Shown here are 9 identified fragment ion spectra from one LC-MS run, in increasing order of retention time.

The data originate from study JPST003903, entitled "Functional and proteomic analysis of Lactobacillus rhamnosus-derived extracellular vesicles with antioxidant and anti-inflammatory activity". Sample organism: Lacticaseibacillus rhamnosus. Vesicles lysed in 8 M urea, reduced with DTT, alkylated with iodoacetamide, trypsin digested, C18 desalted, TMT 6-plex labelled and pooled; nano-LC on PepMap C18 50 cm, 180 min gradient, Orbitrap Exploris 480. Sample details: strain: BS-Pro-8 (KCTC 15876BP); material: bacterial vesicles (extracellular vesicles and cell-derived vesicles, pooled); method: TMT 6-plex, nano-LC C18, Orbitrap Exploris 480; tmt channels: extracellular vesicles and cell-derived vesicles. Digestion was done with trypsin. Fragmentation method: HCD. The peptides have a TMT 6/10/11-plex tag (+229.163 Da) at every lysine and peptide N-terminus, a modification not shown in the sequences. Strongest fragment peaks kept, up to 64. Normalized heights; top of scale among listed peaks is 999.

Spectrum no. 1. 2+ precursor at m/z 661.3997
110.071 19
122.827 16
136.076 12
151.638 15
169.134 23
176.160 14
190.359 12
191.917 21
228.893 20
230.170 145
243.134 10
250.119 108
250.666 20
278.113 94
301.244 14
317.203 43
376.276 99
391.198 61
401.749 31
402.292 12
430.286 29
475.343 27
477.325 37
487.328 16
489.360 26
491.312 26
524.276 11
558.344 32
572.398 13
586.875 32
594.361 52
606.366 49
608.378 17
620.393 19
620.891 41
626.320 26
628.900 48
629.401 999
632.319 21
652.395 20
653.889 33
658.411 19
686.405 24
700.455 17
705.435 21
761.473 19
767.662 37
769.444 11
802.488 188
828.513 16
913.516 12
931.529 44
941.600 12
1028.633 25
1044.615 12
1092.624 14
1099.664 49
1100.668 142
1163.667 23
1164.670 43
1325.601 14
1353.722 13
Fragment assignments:
mz,ion
230.170,tag ion
317.203,b(1)
376.276,y(1)
402.292,a(2)
430.286,b(2)
489.360,y(2)
558.344,b(3)
572.398,y(3)-64
629.401,precursor-64(2+)
652.395,precursor-18(2+)
658.411,a(4)
686.405,b(4)
700.455,y(4)-64
769.444,b(5)-64
828.513,y(5)-64
941.600,y(6)-64
Top hit: SLQQM(+15.99)LK [0.90]

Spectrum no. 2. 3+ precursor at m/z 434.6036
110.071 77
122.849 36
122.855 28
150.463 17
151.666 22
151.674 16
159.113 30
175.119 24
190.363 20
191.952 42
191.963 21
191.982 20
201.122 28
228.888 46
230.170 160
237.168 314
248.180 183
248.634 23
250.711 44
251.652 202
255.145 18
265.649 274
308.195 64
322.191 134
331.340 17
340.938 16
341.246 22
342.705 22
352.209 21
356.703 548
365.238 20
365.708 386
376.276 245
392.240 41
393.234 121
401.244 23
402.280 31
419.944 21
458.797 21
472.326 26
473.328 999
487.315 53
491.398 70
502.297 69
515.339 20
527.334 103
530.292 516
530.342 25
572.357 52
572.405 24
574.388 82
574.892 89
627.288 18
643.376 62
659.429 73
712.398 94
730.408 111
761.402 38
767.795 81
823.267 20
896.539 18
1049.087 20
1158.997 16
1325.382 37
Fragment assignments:
mz,ion
110.071,Imm-H
201.122,int. LS
230.170,tag ion
237.168,y(2)(2+)
265.649,b(2)(2+)
322.191,b(3)(2+)
356.703,b(4)-18(2+)
365.238,a(1)
365.708,b(4)(2+)
376.276,y(1)
393.234,b(1)
473.328,y(2)
502.297,a(2)
530.292,b(2)
643.376,b(3)
659.429,y(4)
712.398,b(4)-18
730.408,b(4)
Top hit: YHLSVPK [0.98]

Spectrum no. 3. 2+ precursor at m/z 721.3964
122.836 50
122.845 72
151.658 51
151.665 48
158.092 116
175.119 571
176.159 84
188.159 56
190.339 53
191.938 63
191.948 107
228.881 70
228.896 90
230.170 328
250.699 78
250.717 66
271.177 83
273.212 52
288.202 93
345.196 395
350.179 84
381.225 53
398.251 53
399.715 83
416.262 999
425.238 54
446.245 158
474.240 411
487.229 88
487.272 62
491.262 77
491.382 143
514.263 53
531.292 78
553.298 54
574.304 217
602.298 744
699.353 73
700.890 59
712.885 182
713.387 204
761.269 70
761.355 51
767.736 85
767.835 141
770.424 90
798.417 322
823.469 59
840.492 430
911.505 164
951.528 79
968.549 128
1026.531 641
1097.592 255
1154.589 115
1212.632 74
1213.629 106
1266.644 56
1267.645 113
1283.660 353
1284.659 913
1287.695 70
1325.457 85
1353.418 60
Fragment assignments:
mz,ion
158.092,y(1)-17
175.119,y(1)
230.170,tag ion
271.177,y(2)-17
288.202,y(2)
345.196,b(1)
398.251,y(3)-18
416.262,y(3)
425.238,int. PVLD
446.245,a(2)
474.240,b(2)
514.263,y(4)-17
531.292,y(4)
553.298,int. PVLDQ
574.304,a(3)
602.298,b(3)
699.353,b(4)
712.885,precursor-17(2+)
713.387,precursor-17(2+) iso1
770.424,a(5)
798.417,b(5)
823.469,y(7)-17
840.492,y(7)
911.505,b(6)
951.528,y(8)-17
968.549,y(8)
1026.531,b(7)
1097.592,y(9)
1154.589,b(8)
Top hit: DEQPVLDQIR [0.99]

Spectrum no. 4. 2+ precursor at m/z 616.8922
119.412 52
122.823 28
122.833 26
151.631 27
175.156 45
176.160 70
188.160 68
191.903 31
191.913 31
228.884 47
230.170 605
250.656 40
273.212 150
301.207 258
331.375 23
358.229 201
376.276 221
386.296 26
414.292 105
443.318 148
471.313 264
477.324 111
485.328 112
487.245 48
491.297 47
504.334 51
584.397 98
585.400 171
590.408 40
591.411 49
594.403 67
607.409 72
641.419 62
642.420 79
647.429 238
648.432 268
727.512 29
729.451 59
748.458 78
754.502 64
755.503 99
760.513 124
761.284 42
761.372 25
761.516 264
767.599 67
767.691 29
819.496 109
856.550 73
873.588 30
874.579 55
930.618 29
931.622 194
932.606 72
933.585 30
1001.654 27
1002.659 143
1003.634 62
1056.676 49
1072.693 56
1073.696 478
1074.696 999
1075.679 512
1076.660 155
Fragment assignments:
mz,ion
230.170,tag ion
273.212,a(1)
301.207,b(1)
376.276,y(1)
386.296,a(2)
414.292,b(2)
485.328,b(3)
504.334,y(2)
729.451,b(5)
748.458,y(4)
819.496,y(5)
Top hit: ALAMLQK [0.90]
Further peaks fit a co-eluting peptide: AGIIGLTK [z=2] - b(2) 358.229, b(3) 471.313, y(2) 477.324, b(4) 584.397, y(3) 590.408, b(5) 641.419, y(4) 647.429, b(6) 754.502, y(5) 760.513, y(7) 930.618

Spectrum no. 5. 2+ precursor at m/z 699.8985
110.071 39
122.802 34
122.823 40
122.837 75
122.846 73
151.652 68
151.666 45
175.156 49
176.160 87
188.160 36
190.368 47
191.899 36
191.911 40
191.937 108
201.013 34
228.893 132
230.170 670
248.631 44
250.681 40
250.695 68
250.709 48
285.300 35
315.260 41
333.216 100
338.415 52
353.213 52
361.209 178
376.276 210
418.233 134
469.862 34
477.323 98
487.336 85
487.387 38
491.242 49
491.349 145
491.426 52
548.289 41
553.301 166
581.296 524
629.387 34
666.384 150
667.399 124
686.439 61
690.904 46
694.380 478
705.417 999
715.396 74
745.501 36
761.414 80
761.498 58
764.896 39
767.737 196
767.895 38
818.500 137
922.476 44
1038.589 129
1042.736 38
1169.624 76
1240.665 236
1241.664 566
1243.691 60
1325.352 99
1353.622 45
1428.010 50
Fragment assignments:
mz,ion
230.170,tag ion
333.216,a(1)
353.213,y(4)(2+)
361.209,b(1)
376.276,y(1)
418.233,b(2)
477.323,y(2)
553.301,a(3)
581.296,b(3)
666.384,a(4)
694.380,b(4)
705.417,y(4)
818.500,y(5)
922.476,b(6)
1038.589,y(7)
Top hit: MGYIPMTK [0.99]

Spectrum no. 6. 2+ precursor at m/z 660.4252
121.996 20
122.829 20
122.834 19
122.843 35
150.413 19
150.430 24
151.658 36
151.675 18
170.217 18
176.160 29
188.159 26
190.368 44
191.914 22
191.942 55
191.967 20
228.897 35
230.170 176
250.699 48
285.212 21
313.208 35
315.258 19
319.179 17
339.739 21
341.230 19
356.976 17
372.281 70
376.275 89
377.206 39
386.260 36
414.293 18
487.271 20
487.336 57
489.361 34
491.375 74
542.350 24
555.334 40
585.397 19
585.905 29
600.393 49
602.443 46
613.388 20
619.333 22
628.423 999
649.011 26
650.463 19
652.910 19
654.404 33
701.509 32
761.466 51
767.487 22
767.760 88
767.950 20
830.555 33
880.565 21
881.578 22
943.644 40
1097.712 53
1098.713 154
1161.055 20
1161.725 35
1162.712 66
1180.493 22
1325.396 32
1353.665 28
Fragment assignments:
mz,ion
230.170,tag ion
376.275,y(1)
377.206,b(1)
489.361,y(2)
555.334,b(3)-64
602.443,y(3)
619.333,b(3)
628.423,precursor-64(2+)
654.404,b(4)-64
701.509,y(4)
767.487,b(5)-64
830.555,y(5)
943.644,y(6)
Top hit: M(+15.99)IEVLIK [0.90]

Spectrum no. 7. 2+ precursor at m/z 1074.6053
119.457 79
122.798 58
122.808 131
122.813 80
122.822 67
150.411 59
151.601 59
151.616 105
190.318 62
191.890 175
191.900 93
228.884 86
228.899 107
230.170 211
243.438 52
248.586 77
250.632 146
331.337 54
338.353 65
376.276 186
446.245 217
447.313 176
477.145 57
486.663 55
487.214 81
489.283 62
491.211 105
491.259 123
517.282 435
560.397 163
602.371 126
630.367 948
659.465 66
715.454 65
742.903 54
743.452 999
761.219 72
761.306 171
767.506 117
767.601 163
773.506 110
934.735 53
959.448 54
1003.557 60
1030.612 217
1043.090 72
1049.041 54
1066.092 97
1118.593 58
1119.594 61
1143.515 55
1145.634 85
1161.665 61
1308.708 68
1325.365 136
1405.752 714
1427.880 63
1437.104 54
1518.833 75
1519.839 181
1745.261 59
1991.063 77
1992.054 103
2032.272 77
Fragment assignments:
mz,ion
230.170,tag ion
376.276,y(1)
446.245,b(2)
447.313,y(2)
489.283,a(3)
517.282,b(3)
560.397,y(3)
602.371,a(4)
630.367,b(4)
659.465,y(4)
715.454,a(5)
743.452,b(5)
773.506,y(5)
1003.557,b(7)
1030.612,y(8)
1066.092,precursor-17(2+)
1118.593,b(8)
1119.594,b(8) iso1
1145.634,y(9)
1308.708,y(10)
1405.752,y(11)
1518.833,y(12)
Top hit: SEAIIPYDAGENVLAK [0.99]

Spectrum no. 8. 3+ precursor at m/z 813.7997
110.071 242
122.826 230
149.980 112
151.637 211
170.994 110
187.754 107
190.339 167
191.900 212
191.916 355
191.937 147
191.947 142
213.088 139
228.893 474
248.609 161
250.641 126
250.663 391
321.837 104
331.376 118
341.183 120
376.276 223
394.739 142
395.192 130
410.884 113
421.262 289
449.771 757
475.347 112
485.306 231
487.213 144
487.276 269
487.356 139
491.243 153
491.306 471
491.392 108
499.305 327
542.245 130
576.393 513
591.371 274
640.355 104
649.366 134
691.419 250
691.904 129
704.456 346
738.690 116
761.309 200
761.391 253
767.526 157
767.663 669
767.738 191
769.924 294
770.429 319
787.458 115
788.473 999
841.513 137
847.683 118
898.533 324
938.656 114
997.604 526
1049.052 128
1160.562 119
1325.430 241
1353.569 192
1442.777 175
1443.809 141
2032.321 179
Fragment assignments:
mz,ion
110.071,Imm-H
376.276,y(1)
394.739,y(5)(2+)
421.262,b(5)(2+)
449.771,b(6)(2+)
475.347,y(2)
499.305,b(7)(2+)
542.245,int. PDSLE
576.393,y(3)
591.371,b(3)
691.419,y(4)
704.456,b(4)
769.924,b(12)(2+)
770.429,b(12)(2+) iso1
788.473,y(5)
841.513,b(5)
898.533,b(6)
997.604,b(7)
Top hit: VVYIHGVPDSLELPDTVK [0.99]

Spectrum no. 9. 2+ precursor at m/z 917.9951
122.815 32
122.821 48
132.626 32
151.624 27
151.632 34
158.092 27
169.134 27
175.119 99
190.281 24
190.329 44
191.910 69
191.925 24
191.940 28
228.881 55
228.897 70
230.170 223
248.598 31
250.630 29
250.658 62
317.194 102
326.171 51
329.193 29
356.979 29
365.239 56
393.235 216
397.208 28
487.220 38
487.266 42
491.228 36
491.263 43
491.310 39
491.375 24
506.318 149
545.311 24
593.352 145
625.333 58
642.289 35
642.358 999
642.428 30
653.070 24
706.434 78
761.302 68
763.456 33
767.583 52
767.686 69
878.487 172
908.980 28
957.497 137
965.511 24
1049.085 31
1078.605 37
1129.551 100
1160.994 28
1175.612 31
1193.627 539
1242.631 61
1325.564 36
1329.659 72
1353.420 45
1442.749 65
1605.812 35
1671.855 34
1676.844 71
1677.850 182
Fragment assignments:
mz,ion
158.092,y(1)-17
175.119,y(1)
230.170,tag ion
317.194,y(3)
326.171,int. LDP
365.239,a(1)
393.235,b(1)
397.208,int. PVEA
506.318,b(2)
545.311,y(5)
593.352,b(3)
625.333,y(6)-17
642.358,y(6)
706.434,b(4)
763.456,b(5)
878.487,b(6)
908.980,precursor-18(2+)
957.497,y(9)
965.511,b(7)
1078.605,b(8)
1129.551,y(11)
1175.612,b(9)-18
1193.627,b(9)
1242.631,y(12)
1329.659,y(13)
1442.749,y(14)
Top hit: YLSLGDSLDPVEAAR [0.99]